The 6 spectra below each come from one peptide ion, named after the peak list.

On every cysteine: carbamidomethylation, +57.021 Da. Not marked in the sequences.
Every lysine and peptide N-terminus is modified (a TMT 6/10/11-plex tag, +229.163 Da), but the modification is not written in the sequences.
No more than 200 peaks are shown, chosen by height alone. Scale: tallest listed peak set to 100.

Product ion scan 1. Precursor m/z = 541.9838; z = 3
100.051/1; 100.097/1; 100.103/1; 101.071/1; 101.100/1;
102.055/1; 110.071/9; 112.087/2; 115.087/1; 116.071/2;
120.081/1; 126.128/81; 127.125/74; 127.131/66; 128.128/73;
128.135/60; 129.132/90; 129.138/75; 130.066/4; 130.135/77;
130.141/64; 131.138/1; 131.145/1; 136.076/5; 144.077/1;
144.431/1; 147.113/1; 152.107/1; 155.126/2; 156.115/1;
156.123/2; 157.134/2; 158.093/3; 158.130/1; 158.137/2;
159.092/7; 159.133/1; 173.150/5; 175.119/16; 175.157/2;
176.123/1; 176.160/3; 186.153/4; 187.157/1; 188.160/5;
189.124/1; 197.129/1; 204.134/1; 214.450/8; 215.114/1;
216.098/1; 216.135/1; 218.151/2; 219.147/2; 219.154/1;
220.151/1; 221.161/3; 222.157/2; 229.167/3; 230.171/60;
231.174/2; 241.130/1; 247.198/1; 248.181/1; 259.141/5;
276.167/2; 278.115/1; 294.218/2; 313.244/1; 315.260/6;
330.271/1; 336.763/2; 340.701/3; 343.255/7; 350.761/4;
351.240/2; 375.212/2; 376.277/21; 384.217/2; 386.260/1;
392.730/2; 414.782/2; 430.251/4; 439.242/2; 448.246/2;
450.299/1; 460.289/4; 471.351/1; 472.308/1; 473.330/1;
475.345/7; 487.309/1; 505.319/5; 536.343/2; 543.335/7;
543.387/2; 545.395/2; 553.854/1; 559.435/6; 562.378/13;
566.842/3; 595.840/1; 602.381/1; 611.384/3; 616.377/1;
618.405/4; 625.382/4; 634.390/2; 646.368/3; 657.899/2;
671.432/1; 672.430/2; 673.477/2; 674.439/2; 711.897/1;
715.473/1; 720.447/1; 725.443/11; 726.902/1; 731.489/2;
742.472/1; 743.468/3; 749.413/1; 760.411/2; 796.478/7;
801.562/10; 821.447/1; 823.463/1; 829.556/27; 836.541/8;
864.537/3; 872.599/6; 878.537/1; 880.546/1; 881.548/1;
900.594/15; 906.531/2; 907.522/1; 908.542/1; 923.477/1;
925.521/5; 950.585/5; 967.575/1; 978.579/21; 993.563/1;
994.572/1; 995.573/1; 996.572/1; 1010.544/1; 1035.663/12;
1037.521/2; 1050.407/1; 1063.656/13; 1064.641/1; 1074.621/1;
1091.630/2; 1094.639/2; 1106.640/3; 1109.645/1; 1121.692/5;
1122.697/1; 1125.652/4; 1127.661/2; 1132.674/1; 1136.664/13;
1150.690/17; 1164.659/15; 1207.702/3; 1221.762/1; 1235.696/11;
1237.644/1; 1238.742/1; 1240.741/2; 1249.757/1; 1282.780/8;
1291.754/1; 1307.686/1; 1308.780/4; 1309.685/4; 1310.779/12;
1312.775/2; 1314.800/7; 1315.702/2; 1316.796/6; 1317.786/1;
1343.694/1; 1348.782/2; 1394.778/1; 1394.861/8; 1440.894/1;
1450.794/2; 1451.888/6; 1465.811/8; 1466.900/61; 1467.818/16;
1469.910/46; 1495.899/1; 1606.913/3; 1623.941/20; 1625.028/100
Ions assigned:
175.119,y1 +R
276.167,y2 +T
460.289,y4 +AI
646.368,y5 +W
760.411,y6 +N
923.477,y7 +Y
1037.521,y8 +N
294.218,b1++ +K
351.240,b2++ +N
864.537,b3 +Y
978.579,b4 +N
1164.659,b5 +W
1235.696,b6 +A
1348.782,b7 +I
158.093,y1-NH3
259.141,y2-NH3
559.435,a1
673.477,a2
836.541,a3
950.585,a4
1136.664,a5
1207.702,a6
1623.941,precursor
112.087,R-NH3 immonium
136.076,Y immonium
159.092,W immonium
230.171,cleaved tag
126.128,tag reporter
127.125,tag reporter
127.131,tag reporter
128.128,tag reporter
128.135,tag reporter
129.132,tag reporter
129.138,tag reporter
130.135,tag reporter
130.141,tag reporter
131.138,tag reporter
131.145,tag reporter
176.123,y1 13C
231.174,cleaved tag 13C
Rank 1: KNYNWAITR (0.90)

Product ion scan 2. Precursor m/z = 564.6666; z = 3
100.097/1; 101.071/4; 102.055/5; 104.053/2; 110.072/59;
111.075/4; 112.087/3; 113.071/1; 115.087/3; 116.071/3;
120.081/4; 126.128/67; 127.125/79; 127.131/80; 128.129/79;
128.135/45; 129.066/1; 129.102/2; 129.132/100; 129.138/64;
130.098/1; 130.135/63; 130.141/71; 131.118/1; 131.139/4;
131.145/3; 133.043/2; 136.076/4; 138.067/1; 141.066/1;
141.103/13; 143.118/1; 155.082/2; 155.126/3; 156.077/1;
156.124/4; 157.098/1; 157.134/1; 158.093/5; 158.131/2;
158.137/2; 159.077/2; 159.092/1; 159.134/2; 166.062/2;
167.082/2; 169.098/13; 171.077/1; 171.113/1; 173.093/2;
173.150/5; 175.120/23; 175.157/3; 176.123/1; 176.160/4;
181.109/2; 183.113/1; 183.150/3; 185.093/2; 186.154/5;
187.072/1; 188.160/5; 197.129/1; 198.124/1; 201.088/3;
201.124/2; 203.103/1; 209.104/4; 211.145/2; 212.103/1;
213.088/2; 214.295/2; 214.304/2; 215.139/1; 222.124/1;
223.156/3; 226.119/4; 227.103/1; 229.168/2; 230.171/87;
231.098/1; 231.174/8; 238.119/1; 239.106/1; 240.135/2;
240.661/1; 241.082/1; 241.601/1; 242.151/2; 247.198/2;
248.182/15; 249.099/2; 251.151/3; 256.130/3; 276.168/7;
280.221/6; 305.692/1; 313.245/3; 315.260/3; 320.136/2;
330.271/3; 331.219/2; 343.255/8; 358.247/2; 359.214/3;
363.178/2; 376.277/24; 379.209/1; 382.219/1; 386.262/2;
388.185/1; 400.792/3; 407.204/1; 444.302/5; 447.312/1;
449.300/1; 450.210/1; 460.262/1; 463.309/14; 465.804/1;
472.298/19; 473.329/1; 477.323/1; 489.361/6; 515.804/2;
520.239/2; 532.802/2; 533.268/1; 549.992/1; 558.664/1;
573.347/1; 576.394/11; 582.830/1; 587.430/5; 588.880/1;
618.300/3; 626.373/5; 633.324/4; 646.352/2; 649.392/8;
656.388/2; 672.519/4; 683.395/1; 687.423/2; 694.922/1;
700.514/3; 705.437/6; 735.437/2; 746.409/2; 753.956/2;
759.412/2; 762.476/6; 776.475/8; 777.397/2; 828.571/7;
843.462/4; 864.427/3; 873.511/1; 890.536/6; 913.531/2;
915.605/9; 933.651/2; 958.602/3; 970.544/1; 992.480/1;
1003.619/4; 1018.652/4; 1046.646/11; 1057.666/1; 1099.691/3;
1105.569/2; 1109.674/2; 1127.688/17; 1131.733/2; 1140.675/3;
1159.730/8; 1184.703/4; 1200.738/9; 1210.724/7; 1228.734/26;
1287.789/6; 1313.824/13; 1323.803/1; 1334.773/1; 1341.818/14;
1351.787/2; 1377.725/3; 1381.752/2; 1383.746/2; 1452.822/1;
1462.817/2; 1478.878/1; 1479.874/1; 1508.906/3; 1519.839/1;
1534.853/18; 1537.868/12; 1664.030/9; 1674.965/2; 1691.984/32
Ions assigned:
175.120,y1 +R
533.268,y4 +QTE
646.352,y5 +L
777.397,y6 +M
864.427,y7 +S
992.480,y8 +Q
1105.569,y9 +L
587.430,b1 +K
700.514,b2 +L
828.571,b3 +Q
915.605,b4 +S
1046.646,b5 +M
1159.730,b6 +L
1287.789,b7 +Q
694.922,b8++ +T
158.093,y1-NH3
388.185,y3-NH3
449.300,b4-H2O++
672.519,a2
1018.652,a5
1131.733,a6
558.664,precursor-H2O+++
1691.984,precursor
101.071,Q immonium
102.055,E immonium
104.053,M immonium
112.087,R-NH3 immonium
230.171,cleaved tag
126.128,tag reporter
127.125,tag reporter
127.131,tag reporter
128.129,tag reporter
128.135,tag reporter
129.132,tag reporter
129.138,tag reporter
130.135,tag reporter
130.141,tag reporter
131.139,tag reporter
131.145,tag reporter
176.123,y1 13C
231.174,cleaved tag 13C
Rank 1: KLQSMLQTER (0.90)

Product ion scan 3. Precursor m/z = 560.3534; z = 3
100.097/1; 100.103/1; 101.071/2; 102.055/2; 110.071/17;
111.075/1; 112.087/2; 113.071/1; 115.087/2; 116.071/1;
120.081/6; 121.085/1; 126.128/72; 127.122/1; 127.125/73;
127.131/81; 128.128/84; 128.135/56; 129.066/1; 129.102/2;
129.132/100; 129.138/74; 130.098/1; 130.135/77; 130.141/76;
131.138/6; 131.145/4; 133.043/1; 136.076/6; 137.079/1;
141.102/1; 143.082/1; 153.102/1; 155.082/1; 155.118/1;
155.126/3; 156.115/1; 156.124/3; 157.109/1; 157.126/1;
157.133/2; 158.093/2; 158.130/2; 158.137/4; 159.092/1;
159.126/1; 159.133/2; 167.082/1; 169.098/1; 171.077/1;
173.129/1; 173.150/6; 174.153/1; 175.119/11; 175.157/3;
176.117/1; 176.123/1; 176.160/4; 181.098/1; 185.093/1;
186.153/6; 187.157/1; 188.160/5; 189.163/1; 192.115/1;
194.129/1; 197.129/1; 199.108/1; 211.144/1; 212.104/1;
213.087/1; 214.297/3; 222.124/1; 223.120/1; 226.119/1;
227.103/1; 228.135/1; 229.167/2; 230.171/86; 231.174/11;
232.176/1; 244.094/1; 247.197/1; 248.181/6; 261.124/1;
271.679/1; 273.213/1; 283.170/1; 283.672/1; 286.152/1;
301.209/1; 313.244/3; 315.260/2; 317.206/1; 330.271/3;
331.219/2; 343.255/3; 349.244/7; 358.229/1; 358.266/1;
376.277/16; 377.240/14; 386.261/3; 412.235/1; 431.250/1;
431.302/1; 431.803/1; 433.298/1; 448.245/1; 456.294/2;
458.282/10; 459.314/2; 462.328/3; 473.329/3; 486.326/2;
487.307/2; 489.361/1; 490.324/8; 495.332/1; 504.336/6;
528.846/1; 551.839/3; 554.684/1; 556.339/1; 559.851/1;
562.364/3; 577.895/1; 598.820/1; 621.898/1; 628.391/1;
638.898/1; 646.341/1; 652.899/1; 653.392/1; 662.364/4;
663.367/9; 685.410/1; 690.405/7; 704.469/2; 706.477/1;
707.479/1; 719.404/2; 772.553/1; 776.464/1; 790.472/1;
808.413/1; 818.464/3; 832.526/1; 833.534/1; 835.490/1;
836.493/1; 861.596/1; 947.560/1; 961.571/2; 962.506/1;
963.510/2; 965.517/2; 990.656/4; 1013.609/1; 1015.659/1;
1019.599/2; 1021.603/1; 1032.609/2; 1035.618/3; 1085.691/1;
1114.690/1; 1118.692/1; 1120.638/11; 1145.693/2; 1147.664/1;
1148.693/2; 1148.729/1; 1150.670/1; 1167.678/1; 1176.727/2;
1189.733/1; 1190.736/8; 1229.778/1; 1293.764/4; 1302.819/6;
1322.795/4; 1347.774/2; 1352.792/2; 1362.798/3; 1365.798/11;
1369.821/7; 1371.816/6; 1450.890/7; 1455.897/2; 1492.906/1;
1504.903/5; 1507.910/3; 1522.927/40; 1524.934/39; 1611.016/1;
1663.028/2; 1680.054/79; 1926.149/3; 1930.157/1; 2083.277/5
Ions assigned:
376.277,y1 +K
504.336,y2 +Q
861.596,y3 +K
431.302,y3++
495.332,y4++ +Q
1118.692,y5 +E
1189.733,y6 +A
1302.819,y7 +L
377.240,b1 +F
490.324,b2 +L
690.405,b4 +AE
818.464,b5 +Q
358.266,y1-H2O
486.326,y2-H2O
487.307,y2-NH3
349.244,a1
462.328,a2
790.472,a5
554.684,precursor-NH3+++
101.071,Q immonium
102.055,E immonium
120.081,F immonium
230.171,cleaved tag
126.128,tag reporter
127.122,tag reporter
127.125,tag reporter
127.131,tag reporter
128.128,tag reporter
128.135,tag reporter
129.132,tag reporter
129.138,tag reporter
130.135,tag reporter
130.141,tag reporter
131.138,tag reporter
131.145,tag reporter
121.085,F immonium 13C
231.174,cleaved tag 13C
232.176,cleaved tag 13C2
Rank 1: FLAEQKQK (0.90)

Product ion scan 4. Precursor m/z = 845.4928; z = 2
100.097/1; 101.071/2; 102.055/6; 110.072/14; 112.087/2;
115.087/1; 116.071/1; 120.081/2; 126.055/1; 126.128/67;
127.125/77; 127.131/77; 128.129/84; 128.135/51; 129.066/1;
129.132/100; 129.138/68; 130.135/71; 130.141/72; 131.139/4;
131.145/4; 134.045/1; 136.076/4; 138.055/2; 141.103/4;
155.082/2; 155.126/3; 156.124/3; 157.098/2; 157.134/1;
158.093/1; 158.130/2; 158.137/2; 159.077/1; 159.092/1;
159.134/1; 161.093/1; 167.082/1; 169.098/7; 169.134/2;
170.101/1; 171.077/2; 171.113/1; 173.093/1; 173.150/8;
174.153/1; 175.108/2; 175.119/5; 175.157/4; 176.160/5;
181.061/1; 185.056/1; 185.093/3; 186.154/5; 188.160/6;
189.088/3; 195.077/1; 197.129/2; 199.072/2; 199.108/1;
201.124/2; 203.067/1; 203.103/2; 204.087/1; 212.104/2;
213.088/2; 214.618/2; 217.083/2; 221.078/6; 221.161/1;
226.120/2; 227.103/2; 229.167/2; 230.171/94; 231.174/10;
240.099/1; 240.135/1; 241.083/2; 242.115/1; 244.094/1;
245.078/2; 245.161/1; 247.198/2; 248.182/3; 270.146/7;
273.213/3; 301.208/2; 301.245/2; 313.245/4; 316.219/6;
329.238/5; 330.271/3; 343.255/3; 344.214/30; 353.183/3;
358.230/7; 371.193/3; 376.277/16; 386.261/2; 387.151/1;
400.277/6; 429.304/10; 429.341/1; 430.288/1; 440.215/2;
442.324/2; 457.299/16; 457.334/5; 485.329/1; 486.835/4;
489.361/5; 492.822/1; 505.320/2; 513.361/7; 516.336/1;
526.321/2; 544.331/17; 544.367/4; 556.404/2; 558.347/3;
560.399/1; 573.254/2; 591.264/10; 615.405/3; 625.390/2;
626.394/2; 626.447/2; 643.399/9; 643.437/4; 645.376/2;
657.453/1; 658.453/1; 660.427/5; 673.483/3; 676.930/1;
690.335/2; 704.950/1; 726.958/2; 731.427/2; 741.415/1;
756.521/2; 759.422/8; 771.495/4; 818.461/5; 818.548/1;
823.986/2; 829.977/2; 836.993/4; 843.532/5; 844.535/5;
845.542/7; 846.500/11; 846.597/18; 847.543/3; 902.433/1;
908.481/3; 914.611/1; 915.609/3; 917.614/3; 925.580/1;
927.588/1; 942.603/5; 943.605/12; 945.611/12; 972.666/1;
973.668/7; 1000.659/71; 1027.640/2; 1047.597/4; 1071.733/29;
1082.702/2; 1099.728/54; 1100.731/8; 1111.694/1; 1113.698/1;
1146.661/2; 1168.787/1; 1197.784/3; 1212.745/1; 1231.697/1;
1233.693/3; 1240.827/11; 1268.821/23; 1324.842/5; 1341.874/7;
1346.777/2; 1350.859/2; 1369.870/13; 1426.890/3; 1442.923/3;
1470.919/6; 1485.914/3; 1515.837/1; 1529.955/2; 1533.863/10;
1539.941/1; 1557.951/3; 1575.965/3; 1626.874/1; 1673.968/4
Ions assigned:
134.045,y1 +D
221.078,y2 +S
591.264,y6
690.335,y7 +V
1047.597,y8 +K
1146.661,y9 +V
1233.693,y10 +S
1346.777,y11 +L
344.214,b1 +N
457.299,b2 +L
544.331,b3 +S
643.399,b4 +V
1000.659,b5 +K
1099.728,b6 +V
203.067,y2-H2O
573.254,y6-H2O
526.321,b3-H2O
625.390,b4-H2O
1082.702,b6-NH3
1350.859,b9-H2O
316.219,a1
429.304,a2
516.336,a3
615.405,a4
972.666,a5
1071.733,a6
270.146,internal PAT
371.193,internal PATT
544.367,internal SVK
556.404,internal VKV
643.437,internal SVKV
657.453,internal LSVK
230.171,cleaved tag
126.128,tag reporter
127.125,tag reporter
127.131,tag reporter
128.129,tag reporter
128.135,tag reporter
129.132,tag reporter
129.138,tag reporter
130.135,tag reporter
130.141,tag reporter
131.139,tag reporter
131.145,tag reporter
231.174,cleaved tag 13C
1100.731,b6 13C
Rank 1: NLSVKVPATTSD (0.99)

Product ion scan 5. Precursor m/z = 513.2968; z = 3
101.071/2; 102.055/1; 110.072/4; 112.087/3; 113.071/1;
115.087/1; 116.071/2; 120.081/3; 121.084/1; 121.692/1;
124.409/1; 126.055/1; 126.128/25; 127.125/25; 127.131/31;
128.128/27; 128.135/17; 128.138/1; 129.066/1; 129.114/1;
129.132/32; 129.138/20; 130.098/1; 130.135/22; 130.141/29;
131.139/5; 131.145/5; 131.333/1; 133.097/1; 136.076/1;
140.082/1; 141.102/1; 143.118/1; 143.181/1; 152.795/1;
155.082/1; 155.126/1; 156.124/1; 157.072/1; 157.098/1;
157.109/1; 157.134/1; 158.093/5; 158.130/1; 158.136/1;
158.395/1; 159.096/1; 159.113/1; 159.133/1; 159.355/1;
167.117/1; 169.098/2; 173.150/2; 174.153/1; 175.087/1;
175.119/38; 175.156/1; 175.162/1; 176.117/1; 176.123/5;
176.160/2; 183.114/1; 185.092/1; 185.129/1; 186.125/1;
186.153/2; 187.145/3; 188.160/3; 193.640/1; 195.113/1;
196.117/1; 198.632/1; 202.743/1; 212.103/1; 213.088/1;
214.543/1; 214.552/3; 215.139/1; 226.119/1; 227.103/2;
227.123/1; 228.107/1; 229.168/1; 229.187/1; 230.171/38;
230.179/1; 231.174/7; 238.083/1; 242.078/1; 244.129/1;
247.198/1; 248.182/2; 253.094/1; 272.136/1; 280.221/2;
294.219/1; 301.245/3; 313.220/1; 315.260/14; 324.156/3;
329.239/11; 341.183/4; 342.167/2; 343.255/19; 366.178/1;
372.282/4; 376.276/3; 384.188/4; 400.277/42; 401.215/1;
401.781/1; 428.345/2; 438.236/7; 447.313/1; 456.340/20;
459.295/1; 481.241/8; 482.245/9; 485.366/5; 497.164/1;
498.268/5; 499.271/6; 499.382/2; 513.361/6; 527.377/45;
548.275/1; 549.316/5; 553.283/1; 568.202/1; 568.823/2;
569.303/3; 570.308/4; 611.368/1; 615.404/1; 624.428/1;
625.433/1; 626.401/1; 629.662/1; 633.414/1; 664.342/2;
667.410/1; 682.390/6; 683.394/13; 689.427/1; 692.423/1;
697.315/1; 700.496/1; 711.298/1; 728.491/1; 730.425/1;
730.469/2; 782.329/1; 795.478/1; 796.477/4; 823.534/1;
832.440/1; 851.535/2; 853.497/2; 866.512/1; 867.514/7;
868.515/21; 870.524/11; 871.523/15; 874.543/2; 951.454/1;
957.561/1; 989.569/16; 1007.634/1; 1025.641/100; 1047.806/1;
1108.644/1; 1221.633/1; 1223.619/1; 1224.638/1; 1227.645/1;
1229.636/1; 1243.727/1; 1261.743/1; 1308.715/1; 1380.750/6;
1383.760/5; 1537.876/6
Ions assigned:
175.119,y1 +R
549.316,y4 +FLN
664.342,y5 +D
951.454,y8 +TAD
294.219,b1++ +K
874.543,b4 +TAD
989.569,b5 +D
568.823,b6++ +F
682.390,b8++ +LN
157.109,y1-H2O
158.093,y1-NH3
272.136,y2-NH3
1537.876,precursor
112.087,R-NH3 immonium
120.081,F immonium
129.114,R immonium
230.171,cleaved tag
126.128,tag reporter
127.125,tag reporter
127.131,tag reporter
128.128,tag reporter
128.135,tag reporter
128.138,tag reporter
129.132,tag reporter
129.138,tag reporter
130.135,tag reporter
130.141,tag reporter
131.139,tag reporter
131.145,tag reporter
121.084,F immonium 13C
231.174,cleaved tag 13C
Rank 1: KTADDFLNR (0.90)

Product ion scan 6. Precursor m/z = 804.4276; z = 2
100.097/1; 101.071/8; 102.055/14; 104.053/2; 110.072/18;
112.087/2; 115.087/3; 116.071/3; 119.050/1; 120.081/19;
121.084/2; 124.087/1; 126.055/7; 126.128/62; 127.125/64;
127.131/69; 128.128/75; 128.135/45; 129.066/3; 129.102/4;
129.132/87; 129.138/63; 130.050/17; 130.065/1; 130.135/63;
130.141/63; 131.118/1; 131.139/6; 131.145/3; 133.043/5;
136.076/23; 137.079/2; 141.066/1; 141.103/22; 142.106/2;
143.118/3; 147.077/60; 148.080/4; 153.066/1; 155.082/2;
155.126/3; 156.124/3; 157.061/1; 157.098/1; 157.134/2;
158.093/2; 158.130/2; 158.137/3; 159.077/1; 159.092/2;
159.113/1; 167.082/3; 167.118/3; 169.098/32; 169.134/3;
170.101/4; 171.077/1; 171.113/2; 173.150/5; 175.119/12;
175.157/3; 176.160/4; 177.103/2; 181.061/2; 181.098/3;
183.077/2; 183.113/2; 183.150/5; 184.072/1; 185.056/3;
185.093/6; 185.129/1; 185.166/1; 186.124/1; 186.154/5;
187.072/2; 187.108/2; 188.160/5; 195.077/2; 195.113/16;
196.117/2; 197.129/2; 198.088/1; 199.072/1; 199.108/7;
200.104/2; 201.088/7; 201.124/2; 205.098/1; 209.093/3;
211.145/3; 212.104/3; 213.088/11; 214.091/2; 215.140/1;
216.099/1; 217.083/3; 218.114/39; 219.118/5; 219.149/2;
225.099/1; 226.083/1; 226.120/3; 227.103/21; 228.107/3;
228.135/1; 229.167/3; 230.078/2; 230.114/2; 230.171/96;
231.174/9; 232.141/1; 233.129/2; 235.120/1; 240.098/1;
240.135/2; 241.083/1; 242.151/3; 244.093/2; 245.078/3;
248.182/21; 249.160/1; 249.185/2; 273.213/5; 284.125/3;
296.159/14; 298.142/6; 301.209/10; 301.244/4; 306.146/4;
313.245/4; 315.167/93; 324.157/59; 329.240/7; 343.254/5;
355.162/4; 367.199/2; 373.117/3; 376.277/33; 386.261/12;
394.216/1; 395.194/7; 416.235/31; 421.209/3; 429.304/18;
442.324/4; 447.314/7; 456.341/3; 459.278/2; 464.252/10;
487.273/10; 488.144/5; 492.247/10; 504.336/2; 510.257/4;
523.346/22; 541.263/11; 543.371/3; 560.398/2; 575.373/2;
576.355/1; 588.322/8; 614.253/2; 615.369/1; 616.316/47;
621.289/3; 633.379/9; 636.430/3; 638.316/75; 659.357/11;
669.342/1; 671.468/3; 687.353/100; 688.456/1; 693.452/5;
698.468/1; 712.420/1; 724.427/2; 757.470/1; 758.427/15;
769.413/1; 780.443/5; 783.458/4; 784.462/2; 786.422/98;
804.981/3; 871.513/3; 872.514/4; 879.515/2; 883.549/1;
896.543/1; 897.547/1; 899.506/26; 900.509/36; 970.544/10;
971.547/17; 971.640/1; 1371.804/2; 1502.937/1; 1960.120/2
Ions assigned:
147.077,y1 +Q
218.114,y2 +A
315.167,y3 +P
541.263,y5 +PE
638.316,y6 +P
301.209,b1 +A
416.235,b2 +D
487.273,b3 +A
616.316,b4 +E
687.353,b5 +A
786.422,b6 +V
899.506,b7 +L
970.544,b8 +A
129.066,y1-H2O
200.104,y2-H2O
201.088,y2-NH3
298.142,y3-NH3
621.289,y6-NH3
669.342,b5-H2O
273.213,a1
459.278,a3
588.322,a4
659.357,a5
758.427,a6
871.513,a7
141.103,internal AP-CO
143.118,internal AV-CO
157.134,internal LA-CO
159.077,internal DA-CO
167.118,internal PP-CO
169.098,internal AP
171.113,internal AV
185.129,internal LA
187.072,internal DA
195.113,internal PP
199.108,internal PE-CO
209.093,internal PE-H2O
227.103,internal PE
306.146,internal PPE-H2O
324.157,internal PPE
395.194,internal APPE
421.209,internal PPEP
492.247,internal PPEPA
101.071,Q immonium
102.055,E immonium
230.171,cleaved tag
126.128,tag reporter
127.125,tag reporter
127.131,tag reporter
128.128,tag reporter
128.135,tag reporter
129.132,tag reporter
129.138,tag reporter
130.135,tag reporter
130.141,tag reporter
131.139,tag reporter
131.145,tag reporter
142.106,internal AP-CO 13C
148.080,y1 13C
170.101,internal AP 13C
196.117,internal PP 13C
219.118,y2 13C
228.107,internal PE 13C
231.174,cleaved tag 13C
Rank 1: ADAEAVLAPPEPAQ (0.99)

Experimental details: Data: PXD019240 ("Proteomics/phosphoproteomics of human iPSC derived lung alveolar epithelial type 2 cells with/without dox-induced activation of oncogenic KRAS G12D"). Taxon: Homo sapiens. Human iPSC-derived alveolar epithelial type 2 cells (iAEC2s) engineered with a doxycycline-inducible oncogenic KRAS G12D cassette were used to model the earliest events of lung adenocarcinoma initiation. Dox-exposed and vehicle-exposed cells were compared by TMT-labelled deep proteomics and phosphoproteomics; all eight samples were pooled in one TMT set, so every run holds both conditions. Digestion was done with trypsin. Instrument of acquisition: Q Exactive HF-X. Fragments with a clear isotope pattern were recalculated as singly charged ions.